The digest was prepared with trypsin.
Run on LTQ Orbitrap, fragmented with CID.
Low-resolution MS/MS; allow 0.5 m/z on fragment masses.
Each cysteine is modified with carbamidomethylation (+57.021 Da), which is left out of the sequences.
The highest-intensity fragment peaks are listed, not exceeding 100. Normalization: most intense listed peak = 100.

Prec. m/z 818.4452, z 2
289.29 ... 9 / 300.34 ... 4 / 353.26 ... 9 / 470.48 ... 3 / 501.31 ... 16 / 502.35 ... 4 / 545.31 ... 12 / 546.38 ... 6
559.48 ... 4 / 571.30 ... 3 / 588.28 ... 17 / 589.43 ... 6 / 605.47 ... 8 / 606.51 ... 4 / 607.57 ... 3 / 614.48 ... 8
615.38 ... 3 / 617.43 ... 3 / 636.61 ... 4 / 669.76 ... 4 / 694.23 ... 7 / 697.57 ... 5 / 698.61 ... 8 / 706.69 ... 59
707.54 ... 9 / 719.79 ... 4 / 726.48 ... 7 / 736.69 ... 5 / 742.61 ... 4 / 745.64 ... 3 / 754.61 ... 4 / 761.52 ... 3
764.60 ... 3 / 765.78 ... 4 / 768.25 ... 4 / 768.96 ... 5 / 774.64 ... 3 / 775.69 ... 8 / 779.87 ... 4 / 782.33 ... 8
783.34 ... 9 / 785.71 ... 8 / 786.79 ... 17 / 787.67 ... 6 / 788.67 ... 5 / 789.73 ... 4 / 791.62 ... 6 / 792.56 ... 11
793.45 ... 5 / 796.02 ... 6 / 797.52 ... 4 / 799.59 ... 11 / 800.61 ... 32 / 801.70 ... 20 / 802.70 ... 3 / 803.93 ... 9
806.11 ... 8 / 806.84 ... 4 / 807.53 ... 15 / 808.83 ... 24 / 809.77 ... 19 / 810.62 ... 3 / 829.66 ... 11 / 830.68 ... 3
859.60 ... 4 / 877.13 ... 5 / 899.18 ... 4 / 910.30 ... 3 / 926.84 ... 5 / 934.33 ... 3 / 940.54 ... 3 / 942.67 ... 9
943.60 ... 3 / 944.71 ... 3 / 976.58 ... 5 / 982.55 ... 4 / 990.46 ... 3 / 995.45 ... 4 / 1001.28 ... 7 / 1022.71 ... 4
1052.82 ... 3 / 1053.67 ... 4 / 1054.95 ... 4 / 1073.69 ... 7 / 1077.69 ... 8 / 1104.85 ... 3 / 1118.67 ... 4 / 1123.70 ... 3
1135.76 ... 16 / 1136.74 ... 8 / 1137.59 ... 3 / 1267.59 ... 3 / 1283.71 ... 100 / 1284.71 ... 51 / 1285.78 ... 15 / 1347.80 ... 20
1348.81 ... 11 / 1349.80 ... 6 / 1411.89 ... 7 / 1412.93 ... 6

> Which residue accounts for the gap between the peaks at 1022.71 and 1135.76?
Gap 113.05: leucine or isoleucine (L/I), residue mass 113.08.

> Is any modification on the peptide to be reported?
Modifications to report: none.

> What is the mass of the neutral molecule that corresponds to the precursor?
Multiplying (m/z − 1.00728) by 2 gives a neutral mass of 1634.876 Da.

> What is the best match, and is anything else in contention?
SHKPLMLSQLPDNR
Confidence in the match: 90%
Next best: none found

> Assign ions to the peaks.
- y11, 1283.71
- y12++, 706.69
- y11 isotope, 1284.71
- b12, 1347.80
- y4, 501.31
- b10, 1135.76
- b7, 807.53
- b5-H2O, 545.31
- b12 isotope, 1348.81
- y7, 829.66
- b3, 353.26
- y2, 289.29
- y8, 942.67
- y5, 614.48
- b10 isotope, 1136.74
- y9, 1073.69
- y12, 1411.89
- y12 isotope, 1412.93
- b9, 1022.71
- b10-NH3, 1118.67
- y4 isotope, 502.35
- y6, 742.61
- y7 isotope, 830.68
- y5 isotope, 615.38
- y8 isotope, 943.60

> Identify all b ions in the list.
b3, b7, b9, b10 and b12.

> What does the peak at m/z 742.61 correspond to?
mz=742.61; ion=y6; description=the last 6 residues (QLPDNR), charge 1+

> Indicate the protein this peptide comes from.
Ras-related protein Rab-33B (Rab33b, O35963), residues 201 to 214.